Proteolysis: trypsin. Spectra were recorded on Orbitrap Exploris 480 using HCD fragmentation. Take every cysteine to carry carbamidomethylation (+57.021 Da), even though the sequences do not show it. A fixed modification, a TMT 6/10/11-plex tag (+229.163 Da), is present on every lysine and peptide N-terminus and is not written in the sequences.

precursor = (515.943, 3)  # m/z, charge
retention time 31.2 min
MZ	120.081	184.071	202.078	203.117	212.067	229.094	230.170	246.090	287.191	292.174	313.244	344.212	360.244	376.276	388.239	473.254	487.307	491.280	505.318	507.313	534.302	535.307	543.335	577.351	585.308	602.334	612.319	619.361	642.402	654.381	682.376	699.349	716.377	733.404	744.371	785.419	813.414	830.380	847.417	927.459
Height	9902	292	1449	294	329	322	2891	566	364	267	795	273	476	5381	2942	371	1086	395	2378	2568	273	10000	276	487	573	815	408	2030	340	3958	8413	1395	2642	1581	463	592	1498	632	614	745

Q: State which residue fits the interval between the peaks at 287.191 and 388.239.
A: The gap is 101.048, which matches threonine (T), residue mass 101.048.

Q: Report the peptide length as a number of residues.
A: The peptide is 9 residues long.

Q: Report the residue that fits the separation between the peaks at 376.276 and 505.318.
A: The step is 129.042; glutamate (E) has residue mass 129.043 and matches it.

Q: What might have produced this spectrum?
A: GTFFMNNEK (confidence 99%)

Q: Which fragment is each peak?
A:
mz,ion
120.081,imm F
229.094,internal-NN
230.170,intact tag
246.090,internal-MN
287.191,b1+
360.244,a2+
376.276,y1+
388.239,b2+
487.307,y2-H2O+
505.318,y2+
507.313,a3+
535.307,b3+
602.334,y3-NH3+
619.361,y3+
654.381,a4+
682.376,b4+
716.377,y4-NH3+
733.404,y4+
785.419,a5+
813.414,b5+
847.417,y5-NH3+
927.459,b6+

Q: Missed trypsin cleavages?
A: None.

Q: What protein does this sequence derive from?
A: PorT protein (AOB46_05360, A0A0N0IXJ1, Chryseobacterium indologenes), residues 222 to 230 (shared; other genes: 2).